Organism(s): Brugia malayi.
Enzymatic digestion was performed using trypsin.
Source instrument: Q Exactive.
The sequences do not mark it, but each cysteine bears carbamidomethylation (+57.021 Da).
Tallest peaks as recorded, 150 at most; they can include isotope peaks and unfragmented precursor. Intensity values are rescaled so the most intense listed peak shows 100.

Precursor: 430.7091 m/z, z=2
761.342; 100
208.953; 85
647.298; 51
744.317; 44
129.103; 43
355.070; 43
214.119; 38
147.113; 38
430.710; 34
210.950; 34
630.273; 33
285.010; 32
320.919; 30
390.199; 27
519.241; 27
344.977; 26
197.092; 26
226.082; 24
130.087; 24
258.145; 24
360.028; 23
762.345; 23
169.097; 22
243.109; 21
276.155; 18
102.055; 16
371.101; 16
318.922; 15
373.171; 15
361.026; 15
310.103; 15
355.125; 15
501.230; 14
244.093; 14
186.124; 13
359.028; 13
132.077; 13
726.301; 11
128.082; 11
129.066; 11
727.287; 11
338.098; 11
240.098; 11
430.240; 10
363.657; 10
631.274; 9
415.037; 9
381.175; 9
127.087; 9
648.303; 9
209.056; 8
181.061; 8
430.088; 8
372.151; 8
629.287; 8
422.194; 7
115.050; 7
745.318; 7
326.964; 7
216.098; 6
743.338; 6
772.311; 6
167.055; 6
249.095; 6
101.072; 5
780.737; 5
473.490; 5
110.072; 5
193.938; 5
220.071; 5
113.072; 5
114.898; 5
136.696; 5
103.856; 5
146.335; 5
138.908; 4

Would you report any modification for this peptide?
No.

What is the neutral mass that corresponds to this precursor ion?
Taking the proton mass 1.00728 off the m/z and then multiplying by 2 gives 859.404 Da.

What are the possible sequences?
VNQENEK
Confidence in the match: high
Other contenders: none close

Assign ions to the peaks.
101.072 = Imm-Q, 102.055 = Imm-E, 129.103 = y1-H2O, 130.087 = y1-NH3, 147.113 = y1, 186.124 = a2, 197.092 = b2-NH3, 214.119 = b2, 216.098 = internal EN-CO, 226.082 = internal EN-H2O, 243.109 = internal NQ, 244.093 = internal EN, 258.145 = y2-H2O, 276.155 = y2, 372.151 = internal NQE, 373.171 = y3-NH3, 381.175 = y6(2+), 390.199 = y3, 422.194 = prec-NH3(2+), 430.710 = prec(2+), 501.230 = y4-H2O, 519.241 = y4, 629.287 = y5-H2O, 630.273 = y5-NH3, 631.274 = y5-NH3 isotope, 647.298 = y5, 648.303 = y5 isotope, 743.338 = y6-H2O, 744.317 = y6-NH3, 745.318 = y6-NH3 isotope, 761.342 = y6, 762.345 = y6 isotope

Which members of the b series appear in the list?
b2.

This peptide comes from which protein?
Alpha-actinin, sarcomeric (Bma-atn-1, A0A4E9FQY1), residues 296 to 302.

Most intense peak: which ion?
m/z 761.342 represents y6, namely the last 6 residues (NQENEK), charge 1+.

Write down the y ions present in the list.
y1, y2, y3, y4, y5 and y6.